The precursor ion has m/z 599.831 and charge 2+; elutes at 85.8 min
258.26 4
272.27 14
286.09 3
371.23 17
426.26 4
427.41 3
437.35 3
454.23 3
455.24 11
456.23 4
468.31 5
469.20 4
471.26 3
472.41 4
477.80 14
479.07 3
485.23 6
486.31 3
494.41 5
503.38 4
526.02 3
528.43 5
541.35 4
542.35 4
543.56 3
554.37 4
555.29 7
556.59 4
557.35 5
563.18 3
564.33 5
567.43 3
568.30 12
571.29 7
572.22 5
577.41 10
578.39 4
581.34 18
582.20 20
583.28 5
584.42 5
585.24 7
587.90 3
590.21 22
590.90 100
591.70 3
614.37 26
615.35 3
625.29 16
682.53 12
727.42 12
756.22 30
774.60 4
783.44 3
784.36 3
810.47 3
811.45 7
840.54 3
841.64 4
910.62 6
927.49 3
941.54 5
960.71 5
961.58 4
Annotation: 272.27 y2 | 371.23 y3 | 557.35 y4 | 614.37 y5 | 727.42 y6 | 840.54 y7 | 941.54 y8 | 258.26 b2 | 585.24 b5 | 927.49 b8 | 454.23 b4-H2O | 455.24 b4-NH3 | 568.30 b5-NH3 | 625.29 b6-NH3 | 810.47 b7-H2O | 811.45 b7-NH3 | 590.90 prec-H2O(2+) | 456.23 b4-NH3 isotope | 615.35 y5 isotope
Possible identities:
1. QETLLGWVPR | 0.99
Modifications: none
Explained intensity: 47%
Organism: Myxococcus xanthus
Neutral mass: 1197.647 Da
Termini: one end was not made by the enzyme

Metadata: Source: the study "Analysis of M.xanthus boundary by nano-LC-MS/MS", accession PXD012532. The sample analysed here came from Myxococcus xanthus DK 1622. Proteomics of Myxococcus xanthus colony boundaries formed between wild-type DK1622 and the incompatible immunity mutant ΔMXAN_0049 on agar plates. Cells from the boundary zone are compared with cells from non-boundary interaction zones (DK1622 against DK1622 and ΔMXAN_0049 against ΔMXAN_0049), with three biological replicates each. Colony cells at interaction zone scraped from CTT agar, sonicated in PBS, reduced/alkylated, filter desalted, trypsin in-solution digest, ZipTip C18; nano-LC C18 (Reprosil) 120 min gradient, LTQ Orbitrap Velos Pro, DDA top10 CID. Sample details: strain: DK1622; material: colony cells from interaction zone; medium: CTT agar (1.5%); pairing: wild type with wild type (non-boundary); genotype: wild type. The digest was prepared with trypsin. Instrument: LTQ Orbitrap Velos (fragmentation by CID). Fragment tolerance: 0.5 m/z.